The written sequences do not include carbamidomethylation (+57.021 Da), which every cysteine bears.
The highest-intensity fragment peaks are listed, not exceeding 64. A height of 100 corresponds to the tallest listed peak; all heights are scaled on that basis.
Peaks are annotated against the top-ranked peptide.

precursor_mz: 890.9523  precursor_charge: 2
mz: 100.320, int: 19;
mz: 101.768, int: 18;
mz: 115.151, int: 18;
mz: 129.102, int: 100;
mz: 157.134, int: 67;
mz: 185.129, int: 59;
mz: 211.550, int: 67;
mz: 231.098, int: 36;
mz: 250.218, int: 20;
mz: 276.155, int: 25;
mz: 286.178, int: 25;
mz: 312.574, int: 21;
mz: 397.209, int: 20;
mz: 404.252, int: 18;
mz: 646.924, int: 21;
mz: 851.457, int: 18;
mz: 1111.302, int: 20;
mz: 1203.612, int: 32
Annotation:
- 129.102: y1-H2O+
- 157.134: a2+
- 185.129: b2+
- 231.098: TE internal
- 276.155: y2+
- 286.178: b3+
- 397.209: b4-H2O+
- 404.252: y3+
- 1203.612: y11+
Putative peptide: ALTEYGDKLEAGEKEK - high
Formula: C77H125N19O29
Calculated mass: 1779.8891 Da
Precursor error: +0.6 ppm
Intensity explained: 63%
Species: Cupriavidus necator
Residues whose order the peaks leave open: A1-L2, E4-Y5, G6-E13, E15-K16

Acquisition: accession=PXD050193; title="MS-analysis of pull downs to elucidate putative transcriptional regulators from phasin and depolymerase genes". Sample origin: Cupriavidus necator H16. Biotinylated promoter DNA on streptavidin magnetic beads pulled down proteins from French-press lysates. Eluates were separated by SDS-PAGE, then in-gel reduced, alkylated and trypsin-digested, and desalted on C18 StageTips. Analysis used a 50 cm C18 nanoLC column on a Q Exactive HF, DDA top10 HCD. Experimental condition: strain: Re2058/pCB113 (derived from H16); material: promoter pull-down eluate from crude protein extract; medium: mineral salts medium with canola oil and urea; treatment: promoter DNA pull-down. Enzyme used for proteolysis: trypsin. Spectrometer: Q Exactive HF. Fragment m/z values are singly charged equivalents where a charge could be assigned, and as recorded otherwise.